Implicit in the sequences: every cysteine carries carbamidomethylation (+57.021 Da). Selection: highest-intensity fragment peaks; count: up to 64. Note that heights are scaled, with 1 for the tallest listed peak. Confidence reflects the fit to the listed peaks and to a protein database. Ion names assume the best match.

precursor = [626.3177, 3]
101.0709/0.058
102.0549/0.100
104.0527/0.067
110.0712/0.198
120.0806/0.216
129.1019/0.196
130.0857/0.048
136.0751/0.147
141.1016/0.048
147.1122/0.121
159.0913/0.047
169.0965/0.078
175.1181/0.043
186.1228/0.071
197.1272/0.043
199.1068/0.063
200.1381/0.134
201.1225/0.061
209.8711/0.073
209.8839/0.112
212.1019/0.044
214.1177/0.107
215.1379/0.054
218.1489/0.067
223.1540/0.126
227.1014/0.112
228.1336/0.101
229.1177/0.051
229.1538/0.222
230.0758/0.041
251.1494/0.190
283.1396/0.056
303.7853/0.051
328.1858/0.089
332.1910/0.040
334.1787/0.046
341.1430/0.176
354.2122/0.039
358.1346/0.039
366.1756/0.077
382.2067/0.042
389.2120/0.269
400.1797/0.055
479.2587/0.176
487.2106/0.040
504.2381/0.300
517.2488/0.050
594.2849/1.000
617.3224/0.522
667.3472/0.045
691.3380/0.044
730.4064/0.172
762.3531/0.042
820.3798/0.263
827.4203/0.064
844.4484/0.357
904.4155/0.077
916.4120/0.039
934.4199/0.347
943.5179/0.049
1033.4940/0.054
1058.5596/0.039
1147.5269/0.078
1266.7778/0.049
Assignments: imm(E) = 102.0549, imm(H) = 110.0712, y1-H2O = 129.1019, y1-NH3 = 130.0857, y1 = 147.1122, NV-CO internal = 186.1228, PE-CO internal = 199.1068, y2-H2O = 200.1381, y2-NH3 = 201.1225, NV internal = 214.1177, y2 = 218.1489, a2 = 223.1540, PE internal = 227.1014, NI internal = 228.1336, ID internal = 229.1177, b2 = 251.1494, y3 = 332.1910, PEN internal = 341.1430, DGNA internal = 358.1346, b3 = 366.1756, y4 = 389.2120, LDGN internal = 400.1797, b4 = 479.2587, y5-NH3 = 487.2106, y5 = 504.2381, b9++ = 517.2488, b5 = 594.2849, y6 = 617.3224, b6 = 691.3380, y7 = 730.4064, b7 = 820.3798, y8-NH3 = 827.4203, y8 = 844.4484, b8-H2O = 916.4120, b8 = 934.4199, y9 = 943.5179, b9 = 1033.4940, b10 = 1147.5269
Sequences that fit: {"HIDIDPENVNILDGNAK": 0.99}
Molecular formula: C80H129N23O29; Theoretical neutral mass: 1875.9327 Da; Precursor error: -0.7 ppm; Cleavages seen: 15 of 16; Order not fixed by the main ion series: H1-I2

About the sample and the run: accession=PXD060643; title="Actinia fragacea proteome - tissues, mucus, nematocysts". Biological source: Actinia fragacea. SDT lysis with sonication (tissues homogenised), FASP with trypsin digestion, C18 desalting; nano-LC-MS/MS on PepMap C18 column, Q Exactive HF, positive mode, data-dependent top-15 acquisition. The digestion used trypsin. The mass spectrometer used was Q Exactive HF, with HCD as the fragmentation method.